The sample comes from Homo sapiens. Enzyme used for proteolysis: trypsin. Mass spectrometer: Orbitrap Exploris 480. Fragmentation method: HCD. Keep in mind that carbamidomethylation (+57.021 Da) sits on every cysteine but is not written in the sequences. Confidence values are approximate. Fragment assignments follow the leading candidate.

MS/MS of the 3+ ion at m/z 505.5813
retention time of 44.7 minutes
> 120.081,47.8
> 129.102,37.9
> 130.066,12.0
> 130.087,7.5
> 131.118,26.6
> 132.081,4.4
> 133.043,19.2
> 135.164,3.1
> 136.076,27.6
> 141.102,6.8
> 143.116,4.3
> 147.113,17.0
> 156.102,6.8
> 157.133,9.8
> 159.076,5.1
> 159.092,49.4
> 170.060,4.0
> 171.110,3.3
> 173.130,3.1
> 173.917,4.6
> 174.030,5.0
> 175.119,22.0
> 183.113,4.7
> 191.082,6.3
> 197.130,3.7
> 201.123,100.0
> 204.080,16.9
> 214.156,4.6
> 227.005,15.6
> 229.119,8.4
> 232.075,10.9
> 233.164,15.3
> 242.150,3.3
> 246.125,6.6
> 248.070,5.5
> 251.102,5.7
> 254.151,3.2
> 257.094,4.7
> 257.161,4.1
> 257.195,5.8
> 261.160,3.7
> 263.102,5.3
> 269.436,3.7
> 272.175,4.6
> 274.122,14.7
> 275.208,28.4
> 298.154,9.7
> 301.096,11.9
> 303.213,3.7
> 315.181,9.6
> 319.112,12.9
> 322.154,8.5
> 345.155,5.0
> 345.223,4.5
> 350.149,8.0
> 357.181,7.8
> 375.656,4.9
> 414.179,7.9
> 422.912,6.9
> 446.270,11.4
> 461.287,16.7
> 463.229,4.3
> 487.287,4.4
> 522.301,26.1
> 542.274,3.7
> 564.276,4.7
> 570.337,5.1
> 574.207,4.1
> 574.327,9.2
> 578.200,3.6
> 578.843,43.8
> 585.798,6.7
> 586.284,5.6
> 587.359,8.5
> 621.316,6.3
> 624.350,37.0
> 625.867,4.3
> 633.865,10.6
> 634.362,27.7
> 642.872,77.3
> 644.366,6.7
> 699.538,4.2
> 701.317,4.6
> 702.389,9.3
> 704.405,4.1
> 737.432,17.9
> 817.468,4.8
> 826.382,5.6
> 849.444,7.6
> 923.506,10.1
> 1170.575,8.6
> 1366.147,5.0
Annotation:
y1-H2O 129.102
y1-NH3 130.087
imm C(cam) 133.043
imm Y 136.076
y1 147.113
imm W 159.092
a2 246.125
y2-H2O 257.195
b2 274.122
y2 275.208
b3 345.155
b4-H2O 414.179
y3 461.287
y7^2 542.274
b5-H2O 574.207
y8^2 585.798
y9^2 621.316
y4 624.350
y10^2 701.317
y5 737.432
y6 923.506
y8 1170.575
Possible peptides:
1) LCASCWIYWKK (99%)
Formula: C71H103N17O16S2; Mass error: +0.7 ppm; Intensity explained: 30%; Bond coverage: 10 of 10; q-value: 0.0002; Protein: Metastasis-associated protein MTA2 (MTA2, O94776); Protein's organism: Homo sapiens; Observed mass: 1513.722 Da